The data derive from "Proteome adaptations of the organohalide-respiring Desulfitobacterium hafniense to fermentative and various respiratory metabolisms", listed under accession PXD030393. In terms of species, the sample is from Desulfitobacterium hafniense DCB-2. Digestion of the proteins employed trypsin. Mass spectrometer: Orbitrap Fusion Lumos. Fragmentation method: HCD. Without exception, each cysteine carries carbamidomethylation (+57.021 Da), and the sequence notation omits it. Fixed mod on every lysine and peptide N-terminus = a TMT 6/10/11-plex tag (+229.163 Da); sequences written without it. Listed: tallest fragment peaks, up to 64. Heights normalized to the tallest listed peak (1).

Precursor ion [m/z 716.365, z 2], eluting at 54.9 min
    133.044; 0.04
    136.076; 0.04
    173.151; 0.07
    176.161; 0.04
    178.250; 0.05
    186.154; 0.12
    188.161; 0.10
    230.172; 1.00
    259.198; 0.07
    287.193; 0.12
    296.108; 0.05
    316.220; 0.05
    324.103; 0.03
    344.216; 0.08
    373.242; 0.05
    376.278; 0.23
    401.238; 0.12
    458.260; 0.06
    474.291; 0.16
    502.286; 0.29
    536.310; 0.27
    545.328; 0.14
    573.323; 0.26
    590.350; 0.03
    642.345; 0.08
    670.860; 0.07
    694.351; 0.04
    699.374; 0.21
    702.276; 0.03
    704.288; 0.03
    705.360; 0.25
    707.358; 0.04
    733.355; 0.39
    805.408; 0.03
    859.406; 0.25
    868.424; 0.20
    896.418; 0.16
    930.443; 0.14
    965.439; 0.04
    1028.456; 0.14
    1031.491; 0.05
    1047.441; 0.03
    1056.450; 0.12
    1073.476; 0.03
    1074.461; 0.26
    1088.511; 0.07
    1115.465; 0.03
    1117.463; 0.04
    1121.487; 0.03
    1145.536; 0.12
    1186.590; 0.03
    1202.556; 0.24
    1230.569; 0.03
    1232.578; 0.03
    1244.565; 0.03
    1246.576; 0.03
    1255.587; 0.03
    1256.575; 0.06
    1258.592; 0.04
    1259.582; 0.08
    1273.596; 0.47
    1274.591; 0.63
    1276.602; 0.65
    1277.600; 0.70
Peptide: GGGTACYCK
Confidence in the match: confident, 99%
PTMs: only the fixed ones; Elemental formula: C54[13C]8H100N14[15N]2O18S2; Theoretical neutral mass: 1430.7052 Da; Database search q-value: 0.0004; Taxon: Desulfitobacterium hafniense; Neutral mass: 1430.715 Da; Order not fixed by the main ion series: none
Fragment ions: 376.278 -> y1 | 536.310 -> y2 | 699.374 -> y3 | 859.406 -> y4 | 930.443 -> y5 | 1031.491 -> y6 | 1088.511 -> y7 | 1145.536 -> y8 | 287.193 -> b1 | 344.216 -> b2 | 401.238 -> b3 | 502.286 -> b4 | 573.323 -> b5 | 733.355 -> b6 | 896.418 -> b7 | 1056.450 -> b8 | 259.198 -> a1 | 316.220 -> a2 | 373.242 -> a3 | 474.291 -> a4 | 545.328 -> a5 | 705.360 -> a6 | 868.424 -> a7 | 1028.456 -> a8 | 707.358 -> p-H2O²⁺ | 133.044 -> Imm-C(cam) | 136.076 -> Imm-Y | 230.172 -> tag ion